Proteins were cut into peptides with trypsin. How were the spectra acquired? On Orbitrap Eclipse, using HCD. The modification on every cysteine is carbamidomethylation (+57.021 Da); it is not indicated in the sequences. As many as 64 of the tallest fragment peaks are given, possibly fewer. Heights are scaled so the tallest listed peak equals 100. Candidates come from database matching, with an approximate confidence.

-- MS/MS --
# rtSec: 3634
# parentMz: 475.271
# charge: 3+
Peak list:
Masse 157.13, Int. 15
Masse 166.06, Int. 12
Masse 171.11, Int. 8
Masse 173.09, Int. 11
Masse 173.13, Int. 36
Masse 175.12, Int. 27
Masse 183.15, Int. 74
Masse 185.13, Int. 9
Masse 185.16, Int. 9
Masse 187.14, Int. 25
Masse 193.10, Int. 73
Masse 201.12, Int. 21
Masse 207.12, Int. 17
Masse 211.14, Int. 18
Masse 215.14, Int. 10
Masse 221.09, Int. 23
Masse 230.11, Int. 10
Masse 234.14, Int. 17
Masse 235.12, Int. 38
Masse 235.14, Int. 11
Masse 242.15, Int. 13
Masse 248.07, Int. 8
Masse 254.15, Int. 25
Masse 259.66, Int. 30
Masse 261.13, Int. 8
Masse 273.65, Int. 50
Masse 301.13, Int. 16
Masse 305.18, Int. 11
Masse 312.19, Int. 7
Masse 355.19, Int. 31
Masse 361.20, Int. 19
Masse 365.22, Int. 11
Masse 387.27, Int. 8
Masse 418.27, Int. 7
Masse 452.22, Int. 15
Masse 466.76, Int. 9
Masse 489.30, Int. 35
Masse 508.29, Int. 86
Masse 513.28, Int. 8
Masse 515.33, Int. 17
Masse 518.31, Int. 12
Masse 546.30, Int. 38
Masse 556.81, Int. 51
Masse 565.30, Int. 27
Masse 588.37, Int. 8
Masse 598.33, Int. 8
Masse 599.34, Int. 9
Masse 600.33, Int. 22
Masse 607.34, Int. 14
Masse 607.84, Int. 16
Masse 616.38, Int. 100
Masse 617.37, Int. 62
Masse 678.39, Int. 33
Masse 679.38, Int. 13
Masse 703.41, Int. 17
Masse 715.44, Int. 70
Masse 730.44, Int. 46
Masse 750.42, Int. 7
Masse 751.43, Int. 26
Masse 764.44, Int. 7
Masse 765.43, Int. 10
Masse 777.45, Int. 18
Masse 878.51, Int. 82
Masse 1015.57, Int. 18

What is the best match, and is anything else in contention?
PITPHYVTQVIR, 0.99

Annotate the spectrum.
  616.38 y5
  508.29 y8++
  878.51 y7
  183.15 a2
  715.44 y6
  556.81 y9++
  273.65 b5++
  235.12 internal PH
  546.30 b5
  173.13 internal VT-CO
  355.19 b6++
  175.12 y1
  187.14 internal IT-CO
  201.12 internal VT
  1015.57 y8
  211.14 b2
  207.12 internal PH-CO
  515.33 y4
  607.84 y10++ iso1
  301.13 internal HY
  607.34 y10++
  518.31 a5
  230.11 internal TQ
  215.14 internal IT
  599.34 y5-NH3
  598.33 y10-H2O++
  387.27 y3
  312.19 b3